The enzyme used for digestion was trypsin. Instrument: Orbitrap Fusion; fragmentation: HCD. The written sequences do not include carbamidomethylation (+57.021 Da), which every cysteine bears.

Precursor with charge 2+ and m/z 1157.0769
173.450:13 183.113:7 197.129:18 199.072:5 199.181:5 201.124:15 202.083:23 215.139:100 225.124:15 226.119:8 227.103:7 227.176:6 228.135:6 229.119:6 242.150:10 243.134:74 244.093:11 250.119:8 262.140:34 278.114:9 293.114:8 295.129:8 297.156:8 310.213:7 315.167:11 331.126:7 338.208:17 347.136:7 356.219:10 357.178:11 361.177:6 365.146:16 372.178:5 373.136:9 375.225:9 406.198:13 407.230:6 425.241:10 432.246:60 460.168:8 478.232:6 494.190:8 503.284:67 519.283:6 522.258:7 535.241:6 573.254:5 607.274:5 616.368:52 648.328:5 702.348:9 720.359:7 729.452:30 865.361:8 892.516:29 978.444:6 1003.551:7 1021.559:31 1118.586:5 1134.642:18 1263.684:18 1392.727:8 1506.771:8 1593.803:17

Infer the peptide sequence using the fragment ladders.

A precursor at m/z 1157.0769 with charge 2+ means a neutral mass of 2312.139 Da.

The y ions, taken from the C-terminus, build up from water plus a proton (19.018):
y2 262.140: +243.122 = a gap that could be D + K, or R + S
y3 375.225: +113.085 = L/I
y4 432.246: +57.021 = G
y5 503.284: +71.038 = A
y6 616.368: +113.084 = L/I
y7 729.452: +113.084 = L/I
y8 892.516: +163.064 = Y
y9 1021.559: +129.043 = E
y10 1134.642: +113.083 = L/I
y11 1263.684: +129.042 = E
y12 1392.727: +129.043 = E
y13 1506.771: +114.044 = N
y14 1593.803: +87.032 = S
The last y ion falls 719.34 short of MH+, which corresponds to a stretch of undetermined residues

For the b series, read from the N-terminus and start from a proton (1.007):
b2 243.134: +242.127 = a gap that could be E + L/I, or K + N
b3 356.219: +113.085 = L/I
b 720.359: +364.140 = a stretch of undetermined residues

Result: [gap 242.127]L[gap 364.140]SNEELEYLLAGL[gap 243.122], incomplete where a mass is shown. Read L as L or I.

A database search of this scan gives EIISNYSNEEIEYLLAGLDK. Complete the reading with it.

- EI: calculated 242.127, observed 242.127
- SNY: calculated 364.138, observed 364.140
- DK: calculated 243.122, observed 243.122
The whole peptide comes to 2312.142 Da, against 2312.139 measured.

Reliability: 99%
Fragment matches: y2 at 262.140, y3 at 375.225, y4 at 432.246, y5 at 503.284, y6 at 616.368, y7 at 729.452, y8 at 892.516, y9 at 1021.559, y10 at 1134.642, y11 at 1263.684, y12 at 1392.727, y13 at 1506.771, y14 at 1593.803, b2 at 243.134, b3 at 356.219, b6 at 720.359, y9-18 at 1003.551, b2-18 at 225.124, b3-18 at 338.208, b4-18 at 425.241, b6-18 at 702.348, a2 at 215.139, internal-IS-18 at 183.113, internal-II-28 at 199.181, internal-IS at 201.124, internal-SN at 202.083, internal-II at 227.176, internal-LD at 229.119, internal-LAG at 242.150, internal-NE at 244.093, internal-NY-28 at 250.119, internal-NY at 278.114, internal-EY at 293.114, internal-ISN-18 at 297.156, internal-ISN at 315.167, internal-SNE at 331.126, internal-SNY-18 at 347.136, internal-AGLD at 357.178, internal-SNY at 365.146, internal-EEI at 372.178, internal-NEE at 373.136, internal-IEY at 406.198, internal-SNEE at 460.168, internal-ISNY at 478.232, internal-YSNE at 494.190, internal-IEYL at 519.283, internal-EIEY at 535.241